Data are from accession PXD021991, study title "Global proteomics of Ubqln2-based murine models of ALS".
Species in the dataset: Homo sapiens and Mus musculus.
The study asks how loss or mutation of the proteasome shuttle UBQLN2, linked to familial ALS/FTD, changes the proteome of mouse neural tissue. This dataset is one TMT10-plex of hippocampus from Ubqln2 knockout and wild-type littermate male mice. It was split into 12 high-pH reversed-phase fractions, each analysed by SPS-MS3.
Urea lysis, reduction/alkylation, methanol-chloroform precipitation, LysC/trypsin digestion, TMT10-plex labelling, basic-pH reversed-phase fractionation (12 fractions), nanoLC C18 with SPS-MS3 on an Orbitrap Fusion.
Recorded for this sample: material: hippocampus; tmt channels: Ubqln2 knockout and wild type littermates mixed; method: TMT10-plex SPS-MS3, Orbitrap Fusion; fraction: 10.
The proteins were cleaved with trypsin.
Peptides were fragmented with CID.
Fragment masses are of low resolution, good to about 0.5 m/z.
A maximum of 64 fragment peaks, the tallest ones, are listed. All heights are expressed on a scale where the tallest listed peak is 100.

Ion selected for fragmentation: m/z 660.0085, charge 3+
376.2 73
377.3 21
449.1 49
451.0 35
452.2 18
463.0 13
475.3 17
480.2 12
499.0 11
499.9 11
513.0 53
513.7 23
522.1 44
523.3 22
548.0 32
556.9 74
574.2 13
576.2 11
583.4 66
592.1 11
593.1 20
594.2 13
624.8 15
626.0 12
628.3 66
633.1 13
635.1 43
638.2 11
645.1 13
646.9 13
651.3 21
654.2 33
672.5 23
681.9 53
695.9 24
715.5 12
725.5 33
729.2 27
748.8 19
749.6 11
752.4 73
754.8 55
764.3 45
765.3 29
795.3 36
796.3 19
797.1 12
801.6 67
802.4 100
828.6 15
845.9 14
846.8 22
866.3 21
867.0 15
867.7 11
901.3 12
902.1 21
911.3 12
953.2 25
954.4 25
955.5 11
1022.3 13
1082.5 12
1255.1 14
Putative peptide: [TMT6plex]-IHLMGDESAC[Carbamidomethyl]IAYIR
P(correct): 99%
Mods: a TMT 6/10/11-plex tag on the N-terminus and carbamidomethylation on C10; Matched intensity: 30%; Cleavages seen: 10 of 14; Neutral mass: 1977.004 Da
Matched peaks: 451.0: y3 | 522.1: y4 | 635.1: y5 | 795.3: y6 | 866.3: y7 | 953.2: y8 | 480.2: b2 | 593.1: b3 | 513.0: b7^2+ | 556.9: b8^2+ | 592.1: b9^2+ | 672.5: b10^2+ | 764.3: b12^2+ | 845.9: b13^2+ | 902.1: b14^2+ | 654.2: parent-H2O^3+ | 796.3: y6 M+1